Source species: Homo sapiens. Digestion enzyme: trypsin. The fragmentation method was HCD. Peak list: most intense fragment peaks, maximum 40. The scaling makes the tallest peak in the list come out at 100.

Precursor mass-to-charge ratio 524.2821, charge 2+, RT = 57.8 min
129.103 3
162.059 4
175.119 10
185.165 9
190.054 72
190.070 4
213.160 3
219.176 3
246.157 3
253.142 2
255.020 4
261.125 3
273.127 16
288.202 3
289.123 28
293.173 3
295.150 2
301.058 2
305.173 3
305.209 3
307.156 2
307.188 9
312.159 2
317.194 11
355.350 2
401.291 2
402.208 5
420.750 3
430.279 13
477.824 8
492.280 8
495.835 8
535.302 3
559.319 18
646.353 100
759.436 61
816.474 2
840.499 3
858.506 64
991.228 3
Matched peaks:
y(1)	175.119
y(2)	246.157
y(3)	317.194
y(4)	430.279
y(5)	559.319
y(6)	646.353
y(7)	759.436
y(8)	858.506
b(1)	190.054
b(2)	289.123
b(3)	402.208
y(8)-H2O	840.499
y(8)-H2O^2+	420.750
a(1)	162.059
a(2)	261.125
parent-CH4SO^2+	492.280
int. VL-CO	185.165
int. VL	213.160
Proposed sequence: [Acetyl]-M[Oxidation]VLSELAAR (99%)
Chemical formula: C44H78N12O15S
Calculated monoisotopic mass: 1046.5430 Da
Precursor error: +6.3 ppm
Share of listed intensity explained: 82%
Backbone bonds with an ion: 8 of 8
Measured neutral mass: 1046.550 Da
Residues whose order the peaks leave open: none